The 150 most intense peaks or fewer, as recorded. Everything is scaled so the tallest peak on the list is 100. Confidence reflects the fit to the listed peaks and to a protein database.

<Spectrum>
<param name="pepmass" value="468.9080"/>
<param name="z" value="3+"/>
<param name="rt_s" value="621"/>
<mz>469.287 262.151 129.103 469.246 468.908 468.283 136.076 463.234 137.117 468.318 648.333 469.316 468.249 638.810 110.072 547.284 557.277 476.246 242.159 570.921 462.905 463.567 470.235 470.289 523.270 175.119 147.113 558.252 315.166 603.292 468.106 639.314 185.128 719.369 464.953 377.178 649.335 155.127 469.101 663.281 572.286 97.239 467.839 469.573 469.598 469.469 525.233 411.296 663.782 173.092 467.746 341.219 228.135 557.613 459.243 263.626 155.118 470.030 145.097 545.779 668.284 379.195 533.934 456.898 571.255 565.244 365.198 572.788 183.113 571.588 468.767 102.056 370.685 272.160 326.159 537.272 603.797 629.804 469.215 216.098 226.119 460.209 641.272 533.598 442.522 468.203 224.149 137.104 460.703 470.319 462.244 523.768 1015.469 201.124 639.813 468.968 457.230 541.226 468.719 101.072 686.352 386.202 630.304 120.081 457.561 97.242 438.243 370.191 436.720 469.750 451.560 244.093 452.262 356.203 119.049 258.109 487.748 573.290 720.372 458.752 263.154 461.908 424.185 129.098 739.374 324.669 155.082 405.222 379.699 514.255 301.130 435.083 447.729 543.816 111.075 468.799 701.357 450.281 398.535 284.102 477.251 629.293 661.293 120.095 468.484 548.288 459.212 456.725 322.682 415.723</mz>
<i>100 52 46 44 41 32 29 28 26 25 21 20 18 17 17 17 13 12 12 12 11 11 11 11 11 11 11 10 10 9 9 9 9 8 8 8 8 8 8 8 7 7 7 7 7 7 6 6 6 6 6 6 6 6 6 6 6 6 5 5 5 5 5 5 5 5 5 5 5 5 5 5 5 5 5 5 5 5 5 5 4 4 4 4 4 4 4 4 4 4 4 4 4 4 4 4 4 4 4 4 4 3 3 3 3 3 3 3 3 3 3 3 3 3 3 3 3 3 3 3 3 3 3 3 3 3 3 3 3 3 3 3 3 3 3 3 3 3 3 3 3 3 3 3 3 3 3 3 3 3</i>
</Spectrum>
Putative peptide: KADQDKATAVDSR 99%
PTMs: none
Molecular formula: C56H97N19O23
Precursor error: +1.2 ppm
Share of listed intensity explained: 31%
Cleavages seen: 11 of 12
Protein: Nucleosomal histone kinase 1 (ball, Q7KRY6)
Position in protein: 535-547
Organism: Drosophila melanogaster
Residues whose order the peaks leave open: Q4-D5
Assigned peaks: 101.072 is imm Q; 175.119 is y1; 183.113 is b2-NH3; 262.151 is y2; 263.154 is y2 M+1; 272.160 is int(TAV); 315.166 is b3; 324.669 is y6++; 370.191 is b7-H2O++; 370.685 is b7-NH3++; 377.178 is y3; 379.195 is b7++; 379.699 is b7++ M+1; 415.723 is y8-NH3++; 456.725 is b9-NH3++; 462.905 is precursor-H2O+++; 463.234 is precursor-NH3+++; 463.567 is precursor-NH3+++ M+1; 468.908 is precursor+++; 476.246 is y4; 477.251 is y4 M+1; 541.226 is b5-NH3; 545.779 is y10++; 547.284 is y5; 548.288 is y5 M+1; 558.252 is b5; 572.286 is b11++; 572.788 is b11++ M+1; 573.290 is b11++ M+2; 603.292 is y11++; 603.797 is y11++ M+1; 629.804 is y12-H2O++; 630.304 is y12-H2O++ M+1; 638.810 is y12++; 639.314 is y12++ M+1; 639.813 is y12++ M+2; 648.333 is y6; 649.335 is y6 M+1; 686.352 is b6; 701.357 is y7-H2O; 719.369 is y7; 720.372 is y7 M+1; 739.374 is b7-H2O

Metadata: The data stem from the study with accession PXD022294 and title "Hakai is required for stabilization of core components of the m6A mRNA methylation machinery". Derived from Drosophila melanogaster. Peptides were generated by digestion with trypsin. Acquisition details: instrument Q Exactive Plus, fragmentation HCD.